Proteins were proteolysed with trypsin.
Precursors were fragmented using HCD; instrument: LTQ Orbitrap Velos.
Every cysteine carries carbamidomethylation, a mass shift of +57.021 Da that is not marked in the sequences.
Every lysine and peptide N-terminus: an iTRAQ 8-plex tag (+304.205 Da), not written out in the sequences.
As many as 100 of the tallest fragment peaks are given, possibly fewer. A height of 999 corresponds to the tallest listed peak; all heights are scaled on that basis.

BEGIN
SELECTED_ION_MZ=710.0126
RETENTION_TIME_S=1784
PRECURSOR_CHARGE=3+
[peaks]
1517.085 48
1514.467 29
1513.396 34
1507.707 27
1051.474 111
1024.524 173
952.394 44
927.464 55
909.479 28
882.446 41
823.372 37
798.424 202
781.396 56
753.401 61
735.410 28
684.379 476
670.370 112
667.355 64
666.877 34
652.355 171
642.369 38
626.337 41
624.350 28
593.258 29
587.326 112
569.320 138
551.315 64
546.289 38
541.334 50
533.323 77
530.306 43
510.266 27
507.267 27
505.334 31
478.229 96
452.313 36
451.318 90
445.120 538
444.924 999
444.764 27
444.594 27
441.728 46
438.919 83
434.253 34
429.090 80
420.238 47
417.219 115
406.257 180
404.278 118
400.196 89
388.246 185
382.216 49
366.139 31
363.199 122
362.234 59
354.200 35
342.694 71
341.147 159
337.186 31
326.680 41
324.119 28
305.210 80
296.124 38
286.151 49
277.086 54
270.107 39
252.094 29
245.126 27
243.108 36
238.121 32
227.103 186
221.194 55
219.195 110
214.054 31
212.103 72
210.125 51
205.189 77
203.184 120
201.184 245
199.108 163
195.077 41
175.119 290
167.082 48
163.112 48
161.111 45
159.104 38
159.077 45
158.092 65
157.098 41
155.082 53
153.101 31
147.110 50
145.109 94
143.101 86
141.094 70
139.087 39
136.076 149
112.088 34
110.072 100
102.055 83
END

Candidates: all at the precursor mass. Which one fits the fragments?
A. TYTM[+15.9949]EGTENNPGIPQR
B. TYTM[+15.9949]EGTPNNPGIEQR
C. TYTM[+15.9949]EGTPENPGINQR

(C)

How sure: near certain, 99%
Annotation: 175.12 is y_1 | 417.22 is y_3 | 530.31 is y_4 | 587.33 is y_5 | 684.38 is y_6 | 342.69 is y_6++ | 798.42 is y_7 | 927.46 is y_8 | 1024.52 is y_9 | 406.26 is b_1 | 569.32 is b_2 | 670.37 is b_3 | 158.09 is y_1-NH3 | 286.15 is y_2-NH3 | 400.20 is y_3-NH3 | 667.36 is y_6-NH3 | 781.40 is y_7-NH3 | 551.32 is b_2-H2O | 652.36 is b_3-H2O | 753.40 is b_4-CH4SO | 882.45 is b_5-CH4SO | 541.33 is a_2 | 642.37 is a_3 | 341.15 is internal-PEN | 510.27 is internal-PGINQ | 102.06 is immonium E | 112.09 is immonium R-NH3 | 136.08 is immonium Y | 305.21 is whole tag